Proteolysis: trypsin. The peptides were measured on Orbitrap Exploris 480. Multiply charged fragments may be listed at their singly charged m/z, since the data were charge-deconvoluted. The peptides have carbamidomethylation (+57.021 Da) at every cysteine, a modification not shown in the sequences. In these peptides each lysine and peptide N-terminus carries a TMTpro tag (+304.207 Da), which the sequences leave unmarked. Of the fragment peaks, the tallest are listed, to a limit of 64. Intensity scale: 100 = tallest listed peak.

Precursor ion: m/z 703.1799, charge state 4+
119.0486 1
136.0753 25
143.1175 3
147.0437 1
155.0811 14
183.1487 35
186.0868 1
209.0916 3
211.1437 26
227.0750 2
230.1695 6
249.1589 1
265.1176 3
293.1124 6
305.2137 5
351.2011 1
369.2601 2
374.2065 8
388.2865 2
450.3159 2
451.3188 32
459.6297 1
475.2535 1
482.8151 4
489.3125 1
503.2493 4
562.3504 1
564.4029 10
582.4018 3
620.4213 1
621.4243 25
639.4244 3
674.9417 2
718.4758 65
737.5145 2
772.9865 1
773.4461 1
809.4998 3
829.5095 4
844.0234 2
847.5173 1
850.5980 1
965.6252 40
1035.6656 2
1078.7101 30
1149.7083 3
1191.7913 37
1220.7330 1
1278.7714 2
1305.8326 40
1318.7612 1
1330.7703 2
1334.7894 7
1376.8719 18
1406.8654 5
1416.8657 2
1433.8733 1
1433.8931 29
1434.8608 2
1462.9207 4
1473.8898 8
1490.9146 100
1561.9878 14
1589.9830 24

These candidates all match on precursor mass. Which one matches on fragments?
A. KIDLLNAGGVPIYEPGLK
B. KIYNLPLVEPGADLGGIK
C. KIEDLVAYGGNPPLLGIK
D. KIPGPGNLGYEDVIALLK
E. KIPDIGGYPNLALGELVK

The answer is A. Matched b and y ions by option: 17 for A, 6 for B, 6 for C, 5 for D and 4 for E.

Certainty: high, 99%
Fragment matches:
136.08  Y immonium
155.08  int(PG)
183.15  int(PI-CO)
186.09  int(NA)
211.14  int(PI)
265.12  int(YE-CO)
293.11  int(YE)
305.21  whole tag
369.26  b1++
374.21  int(PIY)
451.32  y1
503.25  int(PIYE)
564.40  y2
621.42  y3
718.48  y4
737.51  b1
829.51  y5-H2O
844.02  b11++
847.52  y5
850.60  b2
965.63  b3
1078.71  b4
1191.79  b5
1305.83  b6
1376.87  b7
1416.87  b8-NH3
1433.89  b8
1462.92  a9
1473.89  b9-NH3
1490.91  b9
1561.99  a10
1589.98  b10